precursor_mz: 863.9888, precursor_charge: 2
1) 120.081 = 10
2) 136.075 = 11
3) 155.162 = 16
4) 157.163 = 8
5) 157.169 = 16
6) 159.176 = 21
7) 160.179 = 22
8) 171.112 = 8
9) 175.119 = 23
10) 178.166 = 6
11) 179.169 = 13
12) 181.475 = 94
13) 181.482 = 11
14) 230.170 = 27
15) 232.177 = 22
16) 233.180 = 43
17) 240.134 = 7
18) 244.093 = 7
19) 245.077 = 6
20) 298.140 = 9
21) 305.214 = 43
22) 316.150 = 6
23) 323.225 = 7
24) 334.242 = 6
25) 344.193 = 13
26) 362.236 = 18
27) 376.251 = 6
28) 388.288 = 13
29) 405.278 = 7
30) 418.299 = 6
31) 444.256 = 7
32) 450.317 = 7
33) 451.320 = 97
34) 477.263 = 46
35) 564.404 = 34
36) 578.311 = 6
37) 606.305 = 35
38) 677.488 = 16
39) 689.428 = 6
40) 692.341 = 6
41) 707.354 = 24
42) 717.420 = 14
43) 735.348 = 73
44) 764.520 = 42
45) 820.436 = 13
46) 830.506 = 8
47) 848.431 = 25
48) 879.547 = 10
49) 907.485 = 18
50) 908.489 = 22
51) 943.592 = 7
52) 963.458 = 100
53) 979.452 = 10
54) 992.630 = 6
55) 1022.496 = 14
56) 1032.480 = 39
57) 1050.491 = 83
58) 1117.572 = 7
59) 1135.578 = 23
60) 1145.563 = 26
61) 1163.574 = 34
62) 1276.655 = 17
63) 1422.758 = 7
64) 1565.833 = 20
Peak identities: internal DE at 245.077, internal LDS-H2O at 298.140, tag ion at 305.214, internal LDS at 316.150, a1 at 334.242, b1 at 362.236, y1 at 451.320, b2 at 477.263, y2 at 564.404, a3 at 578.311, b3 at 606.305, y3 at 677.488, a4 at 707.354, b4 at 735.348, y4 at 764.520, a5 at 820.436, b5 at 848.431, y5 at 879.547, b6 at 963.458, y6 at 992.630, a7 at 1022.496, b7-H2O at 1032.480, b7 at 1050.491, a8 at 1135.578, b8-H2O at 1145.563, b8 at 1163.574, b9 at 1276.655
Rank 1: [TMTpro]-GDEELDSLIK[TMTpro]
How sure: 99%
Mods: a TMTpro tag on the N-terminus and a TMTpro tag on K10
Formula: C63[13C]14H129N13[15N]4O26
Error: -0.9 ppm
Intensity explained: 61%
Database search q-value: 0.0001

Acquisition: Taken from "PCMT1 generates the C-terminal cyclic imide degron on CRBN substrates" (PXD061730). The study covers Homo sapiens and Mus musculus. Conditions of this sample: run type: fraction series; material: hippocampus; tmt channels: wild type and Crbn knockout mice (4 each); fraction: 14. Protein cleavage by trypsin. Instrument = Orbitrap Eclipse; fragmentation = HCD.